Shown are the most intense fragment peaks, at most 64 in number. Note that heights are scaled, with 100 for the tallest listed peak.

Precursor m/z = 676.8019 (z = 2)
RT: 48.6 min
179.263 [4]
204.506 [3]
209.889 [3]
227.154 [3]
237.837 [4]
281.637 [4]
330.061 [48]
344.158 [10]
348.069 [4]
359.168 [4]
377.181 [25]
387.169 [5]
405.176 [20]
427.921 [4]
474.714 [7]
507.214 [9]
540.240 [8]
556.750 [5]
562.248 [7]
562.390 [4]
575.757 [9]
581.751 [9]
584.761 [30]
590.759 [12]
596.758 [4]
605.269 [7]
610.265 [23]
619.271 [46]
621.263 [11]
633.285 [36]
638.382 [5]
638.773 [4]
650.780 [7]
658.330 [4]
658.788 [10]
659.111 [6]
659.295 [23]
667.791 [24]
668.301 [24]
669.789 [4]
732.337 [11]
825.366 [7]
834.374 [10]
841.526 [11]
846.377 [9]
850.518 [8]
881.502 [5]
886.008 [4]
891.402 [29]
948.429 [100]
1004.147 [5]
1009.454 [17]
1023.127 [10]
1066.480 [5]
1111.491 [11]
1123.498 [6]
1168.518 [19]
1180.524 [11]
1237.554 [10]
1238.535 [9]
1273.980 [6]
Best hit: SPGYGGGRGGYGGGGP
Confidence: 0.99
Also possible: none close
Mass error: -0.9 ppm | Share of listed intensity explained: 69% | Neutral mass: 1351.589 Da | Order not fixed by the main ion series: G7-R8
Peak assignments:
m/z 344.158: y5
m/z 507.214: y6
m/z 621.263: y8
m/z 834.374: y10
m/z 891.402: y11
m/z 948.429: y12
m/z 474.714: y12++
m/z 1111.491: y13
m/z 1168.518: y14
m/z 584.761: y14++
m/z 633.285: y15++
m/z 405.176: b4
m/z 732.337: b8
m/z 846.377: b10
m/z 1009.454: b11
m/z 1066.480: b12
m/z 1123.498: b13
m/z 562.248: b13++
m/z 1180.524: b14
m/z 590.759: b14++
m/z 1237.554: b15
m/z 619.271: b15++
m/z 387.169: b4-H2O
m/z 581.751: b14-H2O++
m/z 610.265: b15-H2O++
m/z 377.181: a4
m/z 667.791: precursor-H2O++
m/z 668.301: precursor-NH3++

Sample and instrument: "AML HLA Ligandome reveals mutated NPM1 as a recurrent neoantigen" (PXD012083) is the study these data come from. Taxonomy: Homo sapiens. The sample: material: peripheral blood mononuclear cells; clinical group: acute myeloid leukemia; extract: HLA-bound peptides (immunoprecipitation). These are peptides measured without any protease digest. The method of fragmentation was CID.